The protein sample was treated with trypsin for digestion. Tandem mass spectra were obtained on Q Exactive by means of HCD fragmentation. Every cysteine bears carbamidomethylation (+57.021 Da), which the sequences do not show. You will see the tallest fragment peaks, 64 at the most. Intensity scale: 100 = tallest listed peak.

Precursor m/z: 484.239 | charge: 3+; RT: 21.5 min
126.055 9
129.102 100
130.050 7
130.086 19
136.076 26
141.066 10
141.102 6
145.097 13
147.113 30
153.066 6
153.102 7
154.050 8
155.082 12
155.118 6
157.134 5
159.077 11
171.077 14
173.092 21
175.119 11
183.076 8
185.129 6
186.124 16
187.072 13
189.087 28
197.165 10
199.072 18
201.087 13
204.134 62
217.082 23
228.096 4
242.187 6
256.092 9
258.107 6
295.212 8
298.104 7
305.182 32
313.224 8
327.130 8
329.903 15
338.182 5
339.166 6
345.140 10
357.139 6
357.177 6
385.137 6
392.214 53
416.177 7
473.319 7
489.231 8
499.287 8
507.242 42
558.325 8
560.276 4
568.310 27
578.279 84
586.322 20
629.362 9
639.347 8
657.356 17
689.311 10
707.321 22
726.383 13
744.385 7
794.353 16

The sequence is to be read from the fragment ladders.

Neutral mass 1449.695 Da (precursor m/z 484.239, 3+).

y ions in order from the C-terminus, measured from water plus a proton (19.018):
y1 147.113: +128.095 = K
y2 204.134: +57.021 = G
y3 305.182: +101.048 = T
y4 392.214: +87.032 = S
y5 507.242: +115.028 = D
y6 578.279: +71.037 = A
y7 707.321: +129.042 = E
y8 794.353: +87.032 = S
MH+ - last y ion: 656.35 = unidentified residues

b series read N-terminus first; origin at a proton (1.007):
b2 242.187: +241.180 = possibly K + L/I (order not shown)
b3 313.224: +71.037 = A
b? 499.287: +186.063 = possibly W, or A + D, or E + G (order not shown)
b? 586.322: +87.035 = S
b? 657.356: +71.034 = A
b? 744.385: +87.029 = S

Sequence with mass gaps: {241.180}A{186.063}SASEADSTGK.

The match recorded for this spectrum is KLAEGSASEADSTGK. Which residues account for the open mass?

The gap of 241.180 is KL, calculated 241.179.
The gap of 186.063 is EG, calculated 186.064.
Its calculated mass is 1449.695 Da, and the precursor gives 1449.695.

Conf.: 99%
Fragment annotation:
  129.102 y1-H2O
  130.086 y1-NH3
  141.066 internal SA-H2O
  147.113 y1
  157.134 internal LA-CO
  159.077 internal SA
  171.077 internal ST-H2O
  173.092 internal AE-CO
  183.076 internal AE-H2O
  185.129 internal LA
  186.124 y2-H2O
  187.072 internal EG
  189.087 internal ST
  199.072 internal SE-H2O
  201.087 internal AE
  204.134 y2
  217.082 internal SE
  242.187 b2
  258.107 internal AEG
  295.212 b3-H2O
  305.182 y3
  313.224 b3
  345.140 internal AEGS
  392.214 y4
  489.231 y5-H2O
  499.287 b5
  507.242 y5
  558.325 a6
  568.310 b6-H2O
  578.279 y6
  586.322 b6
  629.362 a7
  639.347 b7-H2O
  657.356 b7
  689.311 y7-H2O
  707.321 y7
  726.383 b8-H2O
  744.385 b8
  794.353 y8